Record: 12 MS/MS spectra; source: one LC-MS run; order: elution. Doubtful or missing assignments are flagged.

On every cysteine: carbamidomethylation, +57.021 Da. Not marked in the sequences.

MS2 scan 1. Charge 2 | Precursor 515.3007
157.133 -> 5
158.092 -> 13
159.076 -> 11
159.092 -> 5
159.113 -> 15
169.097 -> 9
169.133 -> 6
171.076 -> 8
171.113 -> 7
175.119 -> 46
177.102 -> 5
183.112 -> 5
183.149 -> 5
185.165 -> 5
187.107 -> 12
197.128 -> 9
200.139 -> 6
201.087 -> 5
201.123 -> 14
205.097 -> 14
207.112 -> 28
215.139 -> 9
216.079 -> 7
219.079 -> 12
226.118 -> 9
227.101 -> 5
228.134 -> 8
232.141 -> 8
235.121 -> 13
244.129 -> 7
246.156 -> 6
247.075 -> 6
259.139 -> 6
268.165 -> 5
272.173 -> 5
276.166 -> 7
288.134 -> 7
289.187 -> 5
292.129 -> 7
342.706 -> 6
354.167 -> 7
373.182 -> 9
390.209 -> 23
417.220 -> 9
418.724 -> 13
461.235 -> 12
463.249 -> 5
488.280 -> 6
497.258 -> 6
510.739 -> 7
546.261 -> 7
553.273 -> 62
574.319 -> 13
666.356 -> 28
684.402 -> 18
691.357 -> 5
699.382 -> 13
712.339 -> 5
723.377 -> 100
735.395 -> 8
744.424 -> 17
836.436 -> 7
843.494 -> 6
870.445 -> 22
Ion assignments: y3 289.19 | y5 461.24 | y6 574.32 | y8 744.42 | y9 843.49 | b2 187.11 | y2-H2O 200.14 | y2-NH3 201.12 | b2-H2O 169.10 | b3-H2O 268.17 | a2 159.11
Top hit: VSVGIIGDAAK
Assignment confidence: 0.90
Mods: none
Formula: C45H80N12O15
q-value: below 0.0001
From protein: Sulfoacetaldehyde acetyltransferase (xsc, Q5LMK2)
Location: 316-326
Order not shown by the fragments: V1-S2, G4-I5, G7-D8, A9-K11

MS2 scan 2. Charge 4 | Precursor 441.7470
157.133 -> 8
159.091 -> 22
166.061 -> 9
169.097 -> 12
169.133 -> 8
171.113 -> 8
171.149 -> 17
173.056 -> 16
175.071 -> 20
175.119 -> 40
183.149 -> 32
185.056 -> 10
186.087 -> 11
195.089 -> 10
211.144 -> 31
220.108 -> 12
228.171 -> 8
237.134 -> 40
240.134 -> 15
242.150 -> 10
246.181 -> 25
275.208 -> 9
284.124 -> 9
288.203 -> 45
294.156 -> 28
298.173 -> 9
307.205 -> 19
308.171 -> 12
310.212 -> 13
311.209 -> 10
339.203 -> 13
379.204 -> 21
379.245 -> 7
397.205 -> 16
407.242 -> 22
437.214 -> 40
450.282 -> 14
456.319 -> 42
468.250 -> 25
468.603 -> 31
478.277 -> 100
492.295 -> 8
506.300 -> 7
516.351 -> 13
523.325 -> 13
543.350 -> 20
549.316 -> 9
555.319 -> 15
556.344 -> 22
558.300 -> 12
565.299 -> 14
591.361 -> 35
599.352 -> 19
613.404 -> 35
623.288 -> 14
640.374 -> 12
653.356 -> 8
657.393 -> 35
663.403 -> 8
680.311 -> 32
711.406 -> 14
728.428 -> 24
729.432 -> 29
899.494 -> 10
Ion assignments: y6 599.35 | y9 899.49 | y11(2+) 555.32 | a2 171.15
Top hit: VVDGLGNPIDGKGPINAK
Assignment confidence: 0.60
Further peaks fit a co-eluting peptide: VHGLAIANSPLVK/3 at m/z 440.27, with b2 237.13 | y2 246.18 | b3 294.16 | b4 407.24 | y4 456.32 | b5 478.28 | y5 543.35 | b6 591.36 | y6 657.39 | y7 728.43

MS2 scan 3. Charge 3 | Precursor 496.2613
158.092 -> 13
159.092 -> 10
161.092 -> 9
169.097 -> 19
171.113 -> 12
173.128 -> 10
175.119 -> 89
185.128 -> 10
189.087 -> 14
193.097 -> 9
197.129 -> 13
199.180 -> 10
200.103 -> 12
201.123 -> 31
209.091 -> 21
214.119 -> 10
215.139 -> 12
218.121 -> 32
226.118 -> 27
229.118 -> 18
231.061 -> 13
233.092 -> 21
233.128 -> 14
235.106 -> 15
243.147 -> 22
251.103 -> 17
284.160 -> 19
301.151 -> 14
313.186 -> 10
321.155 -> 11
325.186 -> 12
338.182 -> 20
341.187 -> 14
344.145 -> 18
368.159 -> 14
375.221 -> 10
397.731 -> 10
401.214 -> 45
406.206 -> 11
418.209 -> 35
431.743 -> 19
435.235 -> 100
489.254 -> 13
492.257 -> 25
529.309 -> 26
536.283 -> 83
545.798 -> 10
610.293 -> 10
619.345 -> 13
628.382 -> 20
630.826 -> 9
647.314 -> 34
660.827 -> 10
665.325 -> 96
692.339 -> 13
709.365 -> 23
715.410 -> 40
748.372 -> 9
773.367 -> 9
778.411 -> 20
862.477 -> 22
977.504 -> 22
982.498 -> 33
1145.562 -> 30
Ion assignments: y1 175.12 | y2 338.18 | y3 435.24 | y3(2+) 218.12 | y4 536.28 | y5 665.33 | y6 778.41 | y8 982.50 | y9 1145.56 | b2 214.12 | b6 709.37 | y1-NH3 158.09 | y2-NH3 321.16 | y3-NH3 418.21 | y5-H2O 647.31 | b3-NH3 325.19 | b6-NH3 692.34 | int. NK 243.15 | int. YGF 368.16 | int. NKY 406.21
Top hit: VNKYGFIETPYR
Assignment confidence: 0.99
Mods: none
Formula: C70H103N17O19
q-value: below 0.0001
From protein: DNA-directed RNA polymerase subunit beta (rpoB, Q5LMQ5)
Location: 601-612
Order not shown by the fragments: V1-N2, G5-F6

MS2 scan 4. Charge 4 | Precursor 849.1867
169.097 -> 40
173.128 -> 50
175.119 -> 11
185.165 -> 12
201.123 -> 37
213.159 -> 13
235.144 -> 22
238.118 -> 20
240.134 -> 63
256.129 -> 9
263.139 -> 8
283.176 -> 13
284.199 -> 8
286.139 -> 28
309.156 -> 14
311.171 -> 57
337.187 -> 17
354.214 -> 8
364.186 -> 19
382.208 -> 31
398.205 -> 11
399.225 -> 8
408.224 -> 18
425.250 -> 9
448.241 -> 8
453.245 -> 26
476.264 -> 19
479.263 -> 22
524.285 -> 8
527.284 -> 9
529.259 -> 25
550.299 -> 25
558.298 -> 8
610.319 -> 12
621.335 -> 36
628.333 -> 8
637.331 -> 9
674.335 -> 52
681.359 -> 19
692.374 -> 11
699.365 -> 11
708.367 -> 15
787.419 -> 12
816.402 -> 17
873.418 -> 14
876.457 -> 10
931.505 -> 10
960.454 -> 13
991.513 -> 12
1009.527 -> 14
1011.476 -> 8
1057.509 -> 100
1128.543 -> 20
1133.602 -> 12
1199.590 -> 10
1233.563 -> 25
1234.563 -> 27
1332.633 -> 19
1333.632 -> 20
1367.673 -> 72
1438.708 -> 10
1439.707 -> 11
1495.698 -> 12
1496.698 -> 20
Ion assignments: y1 175.12 | y4 476.26 | y8 816.40 | y9 873.42 | y10 960.45 | y11 1057.51 | y11(2+) 529.26 | y12 1128.54 | y13 1199.59 | y15 1367.67 | y16 1438.71 | b3 286.14 | b4 399.23 | b6 527.28 | b7 628.33 | b8 699.37 | b12 1009.53 | b7-H2O 610.32 | b8-H2O 681.36 | b12-H2O 991.51 | int. PAS-H2O 238.12 | int. APA 240.13 | int. PAS 256.13 | int. APAA 311.17 | int. APAP 337.19 | int. PAAAA 382.21 | int. PASAA 398.21 | int. PAAAP 408.22 | int. PAAAAA 453.25 | int. PAAAPA 479.26 | y16 iso1 1439.71
Top hit: ADVIGATAPAAAPASAAPAPAAAAAPAAAPSGPGADMVAR
Assignment confidence: 0.90
Mods: none
Formula: C146H237N43O48S
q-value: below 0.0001
From protein: Acetyltransferase component of pyruvate dehydrogenase complex (pdhC, Q5LR87)
Location: 164-203
Order not shown by the fragments: A1-V3, G5-A6, P9-A12, P13-A24, P26-A27, P33-D36, M37-A39

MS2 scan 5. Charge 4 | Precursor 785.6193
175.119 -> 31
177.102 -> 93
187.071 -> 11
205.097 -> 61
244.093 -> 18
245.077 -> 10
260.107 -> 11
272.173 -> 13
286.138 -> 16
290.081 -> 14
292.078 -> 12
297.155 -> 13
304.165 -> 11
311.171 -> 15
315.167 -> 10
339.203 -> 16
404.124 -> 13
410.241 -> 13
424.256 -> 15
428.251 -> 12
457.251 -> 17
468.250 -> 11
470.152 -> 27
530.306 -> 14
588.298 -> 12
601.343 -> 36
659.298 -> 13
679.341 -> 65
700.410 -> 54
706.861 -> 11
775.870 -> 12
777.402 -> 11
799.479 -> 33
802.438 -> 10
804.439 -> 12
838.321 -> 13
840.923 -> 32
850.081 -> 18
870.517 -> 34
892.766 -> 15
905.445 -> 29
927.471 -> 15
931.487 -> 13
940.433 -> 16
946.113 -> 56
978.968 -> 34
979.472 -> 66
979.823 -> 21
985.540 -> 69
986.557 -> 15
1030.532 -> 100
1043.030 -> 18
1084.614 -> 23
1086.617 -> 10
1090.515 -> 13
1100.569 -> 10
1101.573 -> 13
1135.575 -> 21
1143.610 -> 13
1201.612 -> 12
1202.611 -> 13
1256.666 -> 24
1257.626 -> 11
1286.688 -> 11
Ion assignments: y1 175.12 | y2 272.17 | y4 457.25 | y5 588.30 | y16(2+) 840.92 | y17(2+) 905.45 | y18(2+) 978.97 | y19(2+) 1043.03 | y21(2+) 1135.58 | y24(3+) 892.77 | y25(3+) 946.11 | b2 205.10 | b3 304.17 | y5-NH3(2+) 286.14 | y15-NH3(2+) 775.87 | a2 177.10 | int. PIGA 339.20 | int. CEN 404.12 | y18(2+) iso1 979.47
Top hit: GFVCENYGQKFELPGRGPIGANCMANPR
Assignment confidence: 0.90
Mods: only the fixed ones
Formula: C135H207N41O40S3
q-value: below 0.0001
From protein: Homogentisate 1,2-dioxygenase (hmgA, Q5LVL4)
Location: 212-239
Order not shown by the fragments: G1-F2, E5-Y7, G8-Q9, L13-C23, A25-N26

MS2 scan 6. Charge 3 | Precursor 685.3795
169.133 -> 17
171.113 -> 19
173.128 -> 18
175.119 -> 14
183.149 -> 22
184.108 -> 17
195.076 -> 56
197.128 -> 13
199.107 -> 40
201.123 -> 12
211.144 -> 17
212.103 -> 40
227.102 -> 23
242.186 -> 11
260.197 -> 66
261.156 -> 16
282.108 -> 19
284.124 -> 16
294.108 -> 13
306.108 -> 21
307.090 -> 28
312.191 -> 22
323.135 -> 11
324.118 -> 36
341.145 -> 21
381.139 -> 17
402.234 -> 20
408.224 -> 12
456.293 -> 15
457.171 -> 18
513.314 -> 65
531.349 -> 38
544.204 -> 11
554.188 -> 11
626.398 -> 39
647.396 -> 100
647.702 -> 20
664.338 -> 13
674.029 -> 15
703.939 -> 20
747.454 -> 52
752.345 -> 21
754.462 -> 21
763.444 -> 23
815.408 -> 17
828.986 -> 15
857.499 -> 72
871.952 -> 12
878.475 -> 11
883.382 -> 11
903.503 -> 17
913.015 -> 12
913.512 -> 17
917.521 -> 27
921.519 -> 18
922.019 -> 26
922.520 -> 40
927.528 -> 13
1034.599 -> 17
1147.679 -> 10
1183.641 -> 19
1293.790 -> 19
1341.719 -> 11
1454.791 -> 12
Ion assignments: y2 260.20 | y5 531.35 | y12 1293.79 | y12(2+) 647.40 | y13(2+) 703.94 | y14(2+) 747.45 | y15(2+) 828.99 | y16(2+) 857.50 | y17(2+) 922.02 | b2 212.10 | b3 341.15 | y2-H2O 242.19 | y17-H2O(2+) 913.02 | y17-NH3(2+) 913.51 | b2-NH3 195.08 | b3-H2O 323.14 | b3-NH3 324.12 | b4-NH3 381.14 | b5-NH3 544.20 | a2 184.11 | int. SI-CO 173.13 | int. IP-CO 183.15 | int. PE-CO 199.11 | int. SI 201.12 | int. IP 211.14 | int. PE 227.10 | int. PEG 284.12 | y17(2+) iso1 922.52
Top hit: NPEGYSIPLRAPIDGTILK
Assignment confidence: 0.90
Mods: none
Formula: C93H152N24O28
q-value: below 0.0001
From protein: Efflux transporter, RND family, MFP subunit (SPO1497, Q5LTB7)
Location: 211-229
Order not shown by the fragments: N1-P2, P8-D14, G15-I17, L18-K19

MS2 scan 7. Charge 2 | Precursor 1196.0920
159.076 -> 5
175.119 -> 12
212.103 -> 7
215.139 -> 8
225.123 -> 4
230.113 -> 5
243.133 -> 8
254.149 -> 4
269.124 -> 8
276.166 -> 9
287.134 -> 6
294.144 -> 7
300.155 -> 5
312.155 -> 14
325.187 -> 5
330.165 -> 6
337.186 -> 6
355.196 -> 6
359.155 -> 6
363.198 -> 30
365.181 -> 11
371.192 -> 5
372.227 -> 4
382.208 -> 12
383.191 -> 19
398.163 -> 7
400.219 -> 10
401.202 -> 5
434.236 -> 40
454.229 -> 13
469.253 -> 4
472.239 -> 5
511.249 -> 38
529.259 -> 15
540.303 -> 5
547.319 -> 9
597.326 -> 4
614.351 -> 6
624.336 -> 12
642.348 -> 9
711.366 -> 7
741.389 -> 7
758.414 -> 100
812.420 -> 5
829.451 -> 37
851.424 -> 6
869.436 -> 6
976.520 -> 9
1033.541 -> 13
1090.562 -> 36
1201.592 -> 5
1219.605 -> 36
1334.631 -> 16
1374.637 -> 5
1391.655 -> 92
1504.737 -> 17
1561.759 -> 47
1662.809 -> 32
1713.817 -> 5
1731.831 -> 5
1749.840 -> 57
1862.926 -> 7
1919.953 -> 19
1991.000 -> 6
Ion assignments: y1 175.12 | y2 276.17 | y3 363.20 | y4 434.24 | y5 547.32 | y7 758.41 | y8 829.45 | y9 976.52 | y10 1033.54 | y11 1090.56 | y12 1219.61 | y13 1334.63 | y14 1391.66 | y15 1504.74 | y16 1561.76 | y17 1662.81 | y18 1749.84 | y19 1862.93 | y20 1919.95 | b2 243.13 | b3 330.17 | b4 401.20 | b5 472.24 | b6 529.26 | b7 642.35 | y7-NH3 741.39 | y12-H2O 1201.59 | y14-NH3 1374.64 | y18-H2O 1731.83 | b2-H2O 225.12 | b3-H2O 312.16 | b4-H2O 383.19 | b5-H2O 454.23 | b6-H2O 511.25 | b7-H2O 624.34 | b8-H2O 711.37 | b9-H2O 812.42 | b10-H2O 869.44 | a2 215.14 | a7 614.35 | int. SA 159.08 | int. PN 212.10 | int. SAA 230.11 | int. SAAG 287.13 | int. PNI 325.19
Top hit: ELSAAGLSTGIGDEGGFAPNIASTR
Assignment confidence: 0.99
Mods: none
Formula: C101H163N29O38
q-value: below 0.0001
From protein: Enolase (eno, Q5LQL4)
Location: 192-216
Order not shown by the fragments: E1-L2, P19-N20

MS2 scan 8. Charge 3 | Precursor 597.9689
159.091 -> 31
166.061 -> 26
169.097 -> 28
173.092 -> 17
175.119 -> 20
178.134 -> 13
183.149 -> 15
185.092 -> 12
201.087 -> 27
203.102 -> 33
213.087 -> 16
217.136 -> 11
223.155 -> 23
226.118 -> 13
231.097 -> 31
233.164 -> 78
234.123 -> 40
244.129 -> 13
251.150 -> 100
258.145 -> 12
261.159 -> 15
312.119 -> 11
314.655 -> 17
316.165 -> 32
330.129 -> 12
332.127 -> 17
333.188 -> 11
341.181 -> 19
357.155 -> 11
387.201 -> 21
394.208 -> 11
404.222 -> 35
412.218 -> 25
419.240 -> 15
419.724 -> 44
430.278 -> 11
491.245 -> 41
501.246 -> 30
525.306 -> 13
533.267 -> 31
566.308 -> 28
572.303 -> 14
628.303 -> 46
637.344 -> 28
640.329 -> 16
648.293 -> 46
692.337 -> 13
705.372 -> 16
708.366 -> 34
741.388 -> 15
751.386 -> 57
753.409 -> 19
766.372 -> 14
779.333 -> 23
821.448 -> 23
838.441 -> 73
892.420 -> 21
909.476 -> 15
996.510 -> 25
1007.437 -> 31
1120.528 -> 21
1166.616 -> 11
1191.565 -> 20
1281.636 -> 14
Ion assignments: y1 175.12 | y3 333.19 | y4 404.22 | y5 533.27 | y6 648.29 | y7 779.33 | y8 892.42 | y9 1007.44 | y10 1120.53 | y11 1191.57 | y14(2+) 766.37 | b2 261.16 | y3-NH3 316.17 | y4-NH3 387.20 | a2 233.16 | int. PDK 341.18 | int. PDKA 412.22 | int. PDKAI 525.31 | int. PDKAID 640.33
Top hit: FLPDKAIDLMDEAASR
Assignment confidence: 0.99
Mods: none
Formula: C78H126N20O26S
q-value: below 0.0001
From protein: Chaperone protein ClpB (clpB, Q5LND5)
Location: 385-400
Order not shown by the fragments: F1-L2, P3-K5, A14-S15

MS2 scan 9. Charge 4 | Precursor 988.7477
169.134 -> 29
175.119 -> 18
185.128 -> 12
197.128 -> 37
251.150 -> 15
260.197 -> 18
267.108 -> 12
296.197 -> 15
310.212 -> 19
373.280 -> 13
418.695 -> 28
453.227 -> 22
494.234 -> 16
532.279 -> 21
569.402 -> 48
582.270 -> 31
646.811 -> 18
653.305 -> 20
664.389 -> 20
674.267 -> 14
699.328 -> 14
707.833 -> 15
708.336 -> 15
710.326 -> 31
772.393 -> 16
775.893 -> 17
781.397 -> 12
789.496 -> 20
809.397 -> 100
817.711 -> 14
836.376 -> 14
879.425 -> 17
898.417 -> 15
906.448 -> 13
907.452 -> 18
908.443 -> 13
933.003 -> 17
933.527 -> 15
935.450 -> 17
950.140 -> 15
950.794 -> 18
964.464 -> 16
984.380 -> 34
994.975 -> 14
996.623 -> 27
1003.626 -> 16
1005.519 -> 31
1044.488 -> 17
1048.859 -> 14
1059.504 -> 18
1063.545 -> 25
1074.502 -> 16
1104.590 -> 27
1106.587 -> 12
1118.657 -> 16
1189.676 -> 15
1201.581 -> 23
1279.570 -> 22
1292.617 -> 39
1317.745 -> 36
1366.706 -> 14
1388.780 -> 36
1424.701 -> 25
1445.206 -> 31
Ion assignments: y2 260.20 | y3 373.28 | y5 569.40 | y7 789.50 | y9 1003.63 | y10 1118.66 | y11 1189.68 | y13 1317.75 | y14 1388.78 | y18(2+) 933.00 | y27(2+) 1424.70 | y27(3+) 950.14 | b2 185.13 | b4 453.23 | b5 582.27 | b6 653.31 | b7 710.33 | b8 809.40 | b9 906.45 | b10 1005.52 | b11 1104.59 | b20(2+) 1044.49 | b23(3+) 817.71 | int. VP-CO 169.13 | int. VP 197.13 | int. HL 251.15 | int. HE 267.11 | int. VPV 296.20 | int. PVL 310.21
Top hit: ALMHEAGVPVVPGYHGDNQDPEHLAGAADTIGYPVLIK
Assignment confidence: 0.99
Mods: none
Formula: C177H271N47O54S
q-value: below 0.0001
From protein: Methylcrotonyl-CoA carboxylase, alpha subunit (mccA, Q5LPR0)
Location: 121-158
Order not shown by the fragments: A1-L2, M3-H4, P12-D20, P21-H23, G26-A27, T30-I31, G32-Y33, P34-V35, I37-K38

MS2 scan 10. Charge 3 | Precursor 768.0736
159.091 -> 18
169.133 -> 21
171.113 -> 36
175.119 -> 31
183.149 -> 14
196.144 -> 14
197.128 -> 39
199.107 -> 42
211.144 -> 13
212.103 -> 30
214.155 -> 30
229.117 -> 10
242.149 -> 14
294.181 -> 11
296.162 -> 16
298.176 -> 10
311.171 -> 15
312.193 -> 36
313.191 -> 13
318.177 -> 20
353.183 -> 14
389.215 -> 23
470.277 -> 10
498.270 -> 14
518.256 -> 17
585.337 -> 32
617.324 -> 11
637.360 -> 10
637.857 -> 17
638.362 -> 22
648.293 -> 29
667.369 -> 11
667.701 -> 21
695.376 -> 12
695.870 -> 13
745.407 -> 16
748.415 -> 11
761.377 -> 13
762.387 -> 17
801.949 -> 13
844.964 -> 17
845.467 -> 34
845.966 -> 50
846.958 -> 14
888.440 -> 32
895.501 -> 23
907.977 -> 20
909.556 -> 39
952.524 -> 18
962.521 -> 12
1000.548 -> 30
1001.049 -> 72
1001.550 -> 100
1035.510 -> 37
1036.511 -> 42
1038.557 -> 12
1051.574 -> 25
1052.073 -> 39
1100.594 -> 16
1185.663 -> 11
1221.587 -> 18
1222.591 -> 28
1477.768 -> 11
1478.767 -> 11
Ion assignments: y1 175.12 | y5 585.34 | y8 909.56 | y10 1185.66 | y12 1477.77 | b2 242.15 | b3 313.19 | b6 498.27 | b17(2+) 907.98 | y4-H2O 470.28 | y6-NH3 667.37 | b3-NH3 296.16 | b4-NH3 353.18 | a2 214.16 | parent-NH3(3+) 762.39 | y12 iso1 1478.77
Top hit: QIAGAGLDVYEFEPKVPEALR
Assignment confidence: 0.90
Mods: none
Formula: C105H164N26O32
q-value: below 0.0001
From protein: D-isomer specific 2-hydroxyacid dehydrogenase family protein (SPO0913, Q5LUY9)
Location: 253-273
Order not shown by the fragments: Q1-I2, G4-G6, L7-V9, Y10-E11, F12-E13, P14-V16, E18-L20

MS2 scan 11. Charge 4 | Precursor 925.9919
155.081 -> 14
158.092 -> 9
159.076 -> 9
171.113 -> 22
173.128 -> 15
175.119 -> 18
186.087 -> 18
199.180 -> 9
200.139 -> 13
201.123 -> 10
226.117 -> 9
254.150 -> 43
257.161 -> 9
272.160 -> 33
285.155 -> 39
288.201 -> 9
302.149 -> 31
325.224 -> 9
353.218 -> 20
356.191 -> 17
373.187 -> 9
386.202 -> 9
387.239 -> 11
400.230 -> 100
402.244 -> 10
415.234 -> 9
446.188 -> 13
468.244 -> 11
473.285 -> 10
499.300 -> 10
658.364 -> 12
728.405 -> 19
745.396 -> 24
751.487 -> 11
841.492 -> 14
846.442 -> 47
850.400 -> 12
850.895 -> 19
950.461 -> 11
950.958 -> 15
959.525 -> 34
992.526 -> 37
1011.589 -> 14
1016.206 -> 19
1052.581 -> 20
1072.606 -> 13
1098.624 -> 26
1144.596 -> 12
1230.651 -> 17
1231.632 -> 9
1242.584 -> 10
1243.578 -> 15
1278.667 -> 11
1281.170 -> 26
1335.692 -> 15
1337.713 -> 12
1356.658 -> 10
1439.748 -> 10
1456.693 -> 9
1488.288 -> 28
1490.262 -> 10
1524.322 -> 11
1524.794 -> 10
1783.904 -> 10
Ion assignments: y1 175.12 | y4 400.23 | y5 499.30 | y7 728.41 | y8 841.49 | y10 1011.59 | y11 1098.62 | y21(2+) 1144.60 | y23(2+) 1230.65 | y24(2+) 1281.17 | y25(2+) 1337.71 | y27(2+) 1439.75 | y28(2+) 1488.29 | y28(3+) 992.53 | y29(3+) 1016.21 | b2 171.11 | b3 272.16 | y1-NH3 158.09 | y7-NH3(2+) 356.19 | b3-H2O 254.15 | b4-H2O 353.22 | b5-NH3 468.24 | int. PG 155.08 | int. TV-CO 173.13 | int. NA 186.09 | int. TV 201.12 | int. APG 226.12 | int. QK 257.16 | int. VNA 285.16 | int. PGF 302.15 | int. APGF 373.19 | int. EQK 386.20 | int. PGFI 415.23
Top hit: GITVNAVAPGFITTAMTDKLTDEQKSGLLTQVPAGR
Assignment confidence: 0.90
Mods: none
Formula: C161H270N44O53S
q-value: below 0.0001
From protein: 3-oxoacyl-[acyl-carrier-protein] reductase (fabG, Q5LR56)
Location: 174-209
Order not shown by the fragments: G1-I2, V4-V7, G10-F11, T14-A15, M16-K25, G27-L28, T30-Q31, P33-G35
Further peaks fit a co-eluting peptide: SAEAAAAVRDANDLTNELLTSNAANLR/3 at m/z 924.47, with b2 159.08 | y2 288.20 | y3 402.24 | y4 473.29 | y6 658.36 | y7 745.40 | y8 846.44 | y9 959.53 | y10 1072.61

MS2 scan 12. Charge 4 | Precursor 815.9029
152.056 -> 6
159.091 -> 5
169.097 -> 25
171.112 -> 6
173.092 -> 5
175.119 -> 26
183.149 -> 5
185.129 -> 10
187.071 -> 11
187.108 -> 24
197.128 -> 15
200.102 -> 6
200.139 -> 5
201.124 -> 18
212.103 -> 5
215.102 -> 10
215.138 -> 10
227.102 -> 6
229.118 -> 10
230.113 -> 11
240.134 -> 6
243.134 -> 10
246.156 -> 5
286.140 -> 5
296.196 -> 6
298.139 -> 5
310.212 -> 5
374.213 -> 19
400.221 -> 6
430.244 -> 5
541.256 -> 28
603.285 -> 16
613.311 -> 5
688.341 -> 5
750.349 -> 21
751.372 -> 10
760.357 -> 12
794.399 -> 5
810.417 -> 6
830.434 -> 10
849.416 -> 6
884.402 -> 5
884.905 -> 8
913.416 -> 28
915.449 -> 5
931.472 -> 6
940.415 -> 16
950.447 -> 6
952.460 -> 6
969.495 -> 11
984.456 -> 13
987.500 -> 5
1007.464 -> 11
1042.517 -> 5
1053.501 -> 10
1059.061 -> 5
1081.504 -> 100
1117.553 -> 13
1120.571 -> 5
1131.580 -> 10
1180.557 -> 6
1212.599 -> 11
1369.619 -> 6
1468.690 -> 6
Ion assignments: y1 175.12 | y3 374.21 | y5 603.29 | y6 750.35 | y7 913.42 | y8 984.46 | y9 1081.50 | y9(2+) 541.26 | y10 1180.56 | b8 940.42 | b9 1053.50 | b16(2+) 884.40 | int. PA 169.10 | int. LG 171.11 | int. TA 173.09 | int. GE 187.07 | int. VP 197.13 | int. QA 200.10 | int. VT 201.12 | int. TQ-H2O 212.10 | int. IT 215.14 | int. EV 229.12 | int. TQ 230.11 | int. VTQA 400.22 | b16(2+) iso1 884.91
Top hit: MKETAESYLGEEVTQAVITVPAYFNDAQR
Assignment confidence: 0.90
Mods: none
Formula: C143H222N36O49S
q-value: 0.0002
From protein: Chaperone protein DnaK (dnaK, Q5LWJ6)
Location: 122-150
Order not shown by the fragments: M1-Y8, G10-A16, V17-T19, N25-D26, A27-Q28

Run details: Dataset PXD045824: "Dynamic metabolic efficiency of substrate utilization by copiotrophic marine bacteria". Species listed for the study: Alteromonas macleodii and Ruegeria pomeroyi DSS-3. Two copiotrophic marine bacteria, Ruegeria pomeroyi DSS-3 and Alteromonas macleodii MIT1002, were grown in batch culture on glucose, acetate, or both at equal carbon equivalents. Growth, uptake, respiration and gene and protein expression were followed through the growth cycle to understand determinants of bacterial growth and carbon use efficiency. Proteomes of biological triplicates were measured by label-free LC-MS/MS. The sample: strain: DSS-3; material: cells; medium: glucose + acetate. Enzyme: trypsin. The data come from Orbitrap Fusion.